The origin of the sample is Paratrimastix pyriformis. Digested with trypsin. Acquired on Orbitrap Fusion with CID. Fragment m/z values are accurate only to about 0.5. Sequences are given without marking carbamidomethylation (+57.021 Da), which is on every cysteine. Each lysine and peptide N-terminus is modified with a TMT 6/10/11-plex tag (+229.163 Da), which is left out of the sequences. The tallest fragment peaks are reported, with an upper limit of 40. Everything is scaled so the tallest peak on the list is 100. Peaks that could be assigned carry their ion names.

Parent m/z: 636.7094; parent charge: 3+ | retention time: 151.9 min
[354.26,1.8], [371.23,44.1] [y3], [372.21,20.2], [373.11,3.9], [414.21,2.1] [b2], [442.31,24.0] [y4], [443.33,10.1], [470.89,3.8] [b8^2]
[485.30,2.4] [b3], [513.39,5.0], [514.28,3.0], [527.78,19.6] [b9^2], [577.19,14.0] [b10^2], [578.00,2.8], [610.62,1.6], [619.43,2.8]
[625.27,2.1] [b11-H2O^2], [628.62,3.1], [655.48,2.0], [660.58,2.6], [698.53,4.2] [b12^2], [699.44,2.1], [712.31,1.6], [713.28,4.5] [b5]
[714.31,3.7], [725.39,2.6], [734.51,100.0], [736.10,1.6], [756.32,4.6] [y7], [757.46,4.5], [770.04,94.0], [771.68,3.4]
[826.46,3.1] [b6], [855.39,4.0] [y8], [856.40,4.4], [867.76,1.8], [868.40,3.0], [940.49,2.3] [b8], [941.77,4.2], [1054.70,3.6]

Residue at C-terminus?
Arginine [R].

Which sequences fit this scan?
{"ALAEVIGGIVDQAAPVR": "very strong, 99%"}

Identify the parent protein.
Charged multivesicular body protein 3 (PAPYR_1902, A0ABQ8UUL9), residues 170 to 186.

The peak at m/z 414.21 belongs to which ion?
The m/z 414.21 peak is b2, meaning the first 2 residues (AL), charge 1+.